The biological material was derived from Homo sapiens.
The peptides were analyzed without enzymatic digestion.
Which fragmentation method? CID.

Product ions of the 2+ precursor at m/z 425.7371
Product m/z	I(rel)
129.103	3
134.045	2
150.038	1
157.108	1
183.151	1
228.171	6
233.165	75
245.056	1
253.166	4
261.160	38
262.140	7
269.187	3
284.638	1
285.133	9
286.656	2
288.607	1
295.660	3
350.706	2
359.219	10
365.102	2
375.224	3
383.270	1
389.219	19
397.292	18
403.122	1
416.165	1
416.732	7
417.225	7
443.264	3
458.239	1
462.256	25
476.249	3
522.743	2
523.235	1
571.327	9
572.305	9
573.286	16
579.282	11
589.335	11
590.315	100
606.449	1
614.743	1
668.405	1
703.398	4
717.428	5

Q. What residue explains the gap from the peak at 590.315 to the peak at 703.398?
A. They sit 113.083 apart, and that matches leucine or isoleucine (L/I) (residue mass 113.084).

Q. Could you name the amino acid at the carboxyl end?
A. Aspartate, D.

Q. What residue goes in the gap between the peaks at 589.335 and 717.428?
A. Taking the difference yields 128.093, in agreement with lysine (K), residue mass 128.095.

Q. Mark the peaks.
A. {"y1": 134.045, "y2": 262.140, "y3": 375.224, "y4": 462.256, "y5": 590.315, "y5++": 295.660, "y6": 703.398, "b2": 261.160, "b3": 389.219, "b4": 476.249, "b5": 589.335, "b6": 717.428, "b6++": 359.219, "y5-NH3": 573.286, "y5-H2O++": 286.656, "b4-H2O": 458.239, "b5-H2O": 571.327, "b5-NH3": 572.305, "b6-NH3++": 350.706, "a2": 233.165, "parent-H2O++": 416.732, "parent-NH3++": 417.225}

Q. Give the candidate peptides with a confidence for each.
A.
1. FIQSLKD | 90%

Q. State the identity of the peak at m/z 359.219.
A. At m/z 359.219 the ion is b6++, which denotes the first 6 residues (FIQSLK), charge 2+.

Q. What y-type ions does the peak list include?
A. y1, y2, y3, y4, y5 and y6.

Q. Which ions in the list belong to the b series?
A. b2, b3, b4, b5 and b6.